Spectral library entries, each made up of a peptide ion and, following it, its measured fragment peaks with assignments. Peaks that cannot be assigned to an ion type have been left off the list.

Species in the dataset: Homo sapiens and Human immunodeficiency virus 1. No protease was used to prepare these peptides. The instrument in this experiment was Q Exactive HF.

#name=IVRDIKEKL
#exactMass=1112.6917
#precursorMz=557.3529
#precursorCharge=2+
        mz  Abundance annotation
--------------------------------
    84.045        4.4 imm. E-H2O
    84.081       29.7 imm. K-NH3
    86.097        8.8   imm. L/I
   102.055        2.0     imm. E
   185.165        2.0         a2
   243.171        1.2     y2-NH3
   260.197        8.3         y2
   369.262        1.0         b3
   371.230        2.0     y3-H2O
   389.240        2.3         y3
   482.801        1.0   b8-H2O++
   484.289        5.2         b4
   597.372        2.2         b5
   630.420        1.4         y5
   725.468       10.9         b6
   826.516        1.3         a7
   836.500        5.0     b7-H2O
   854.510       13.6         b7
   982.602       34.3         b8
  1000.619       15.4         y8
  1113.700      100.0  precursor
How sure: 0.99

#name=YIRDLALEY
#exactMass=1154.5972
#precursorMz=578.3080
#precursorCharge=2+
        mz  Abundance annotation
--------------------------------
    84.044       14.2 imm. E-H2O
    86.097       67.9   imm. L/I
   102.055       38.0     imm. E
   136.076       64.1     imm. Y
   157.134        5.0 internal-LA-CO
   182.081      100.0         y1
   185.129       10.0 internal-LA
   201.123        3.1 internal-DL-CO
   215.139        9.0 internal-LE-CO
   229.119        2.1 internal-DL
   243.134       20.3 internal-LE
   249.160        8.5         a2
   277.155        1.4         b2
   293.113       89.4     y2-H2O
   300.155        2.7 internal-DLA
   311.124        7.7         y2
   314.171        1.6 internal-ALE
   406.197        1.3     y3-H2O
   433.256        4.5         b3
   548.283        7.9         b4
   633.372        5.8         a5
   661.366       11.7         b5
   704.409       19.2         a6
   715.376        1.6     b6-NH3
   732.403       90.6         b6
   817.493       51.1         a7
   845.487       98.8         b7
   861.446       11.9     y7-H2O
   879.457        5.4         y7
   946.535       18.5         a8
   956.518        1.5     b8-H2O
   974.530       69.6         b8
How sure: 0.99

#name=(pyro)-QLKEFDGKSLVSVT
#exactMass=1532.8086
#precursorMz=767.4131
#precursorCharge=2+
        mz  Abundance annotation
--------------------------------
   120.081       72.3     imm. F
   201.124       33.0     y2-H2O
   219.134       12.9         y2
   464.251       16.4     b4-H2O
   482.261       34.4         b4
   629.330       25.3         b5
   744.357       49.2         b6
   790.467       18.3         y8
   905.495       12.8         y9
   929.474       22.5         b8
  1052.564       15.5        y10
  1101.597       10.7        a10
  1129.592       28.1        b10
  1181.606       11.3        y11
  1200.663       29.7        a11
  1228.659       70.1        b11
  1287.695       31.3        a12
  1297.683       32.8    b12-H2O
  1315.693       37.7        b12
  1386.763       52.2        a13
  1396.748       21.1    b13-H2O
  1414.764       27.5        b13
  1533.818      100.0  precursor
How sure: 0.99